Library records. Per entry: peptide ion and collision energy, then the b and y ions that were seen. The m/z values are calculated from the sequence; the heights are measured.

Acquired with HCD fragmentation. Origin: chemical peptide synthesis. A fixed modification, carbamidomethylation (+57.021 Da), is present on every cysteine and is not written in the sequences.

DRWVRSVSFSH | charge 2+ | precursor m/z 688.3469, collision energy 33
-----
156.077;9999 [y1]
243.109;2300 [y2]
272.135;1300 [b2]
390.177;500 [y3]
400.712;200 [b6^2]
458.215;200 [b3]
477.209;800 [y4]
493.762;300 [b8^2]
552.783;200 [y9^2]
557.283;200 [b4]
567.296;700 [b9^2]
610.812;2700 [b10^2]
630.833;9999 [y10^2]
663.310;400 [y6]
713.384;100 [b5]
819.411;300 [y7]
918.479;200 [y8]
1104.558;900 [y9]
1220.617;200 [b10]
-----

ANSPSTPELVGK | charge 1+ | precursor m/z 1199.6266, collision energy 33
-----
147.113;200 [y1]
186.087;500 [b2]
204.134;1100 [y2]
273.119;800 [b3]
303.203;1800 [y3]
370.172;300 [b4]
416.287;2400 [y4]
457.204;200 [b5]
545.329;300 [y5]
558.252;800 [b6]
642.382;9999 [y6]
743.430;1100 [y7]
784.347;600 [b8]
897.431;700 [b9]
927.515;1999 [y9]
996.500;700 [b10]
1014.547;700 [y10]
-----

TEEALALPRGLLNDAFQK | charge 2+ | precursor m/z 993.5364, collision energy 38
-----
147.113;2700 [y1]
231.098;9999 [b2]
275.171;2700 [y2]
360.140;7499 [b3]
422.240;2500 [y3]
431.177;5698 [b4]
493.277;2300 [y4]
544.261;1200 [b5]
581.322;100 [y10^2]
608.304;400 [y5]
615.298;1700 [b6]
629.849;200 [y11^2]
686.391;100 [y12^2]
722.347;500 [y6]
728.383;500 [b7]
778.451;100 [y14^2]
981.536;500 [b9]
1005.536;400 [y9]
1038.558;100 [b10]
1151.642;500 [b11]
1161.637;100 [y10]
1258.690;3000 [y11]
1264.726;1400 [b12]
1371.774;1100 [y12]
1378.769;800 [b13]
1442.811;1400 [y13]
1493.796;5297 [b14]
1555.896;600 [y14]
1564.833;1000 [b15]
1711.901;400 [b16]
-----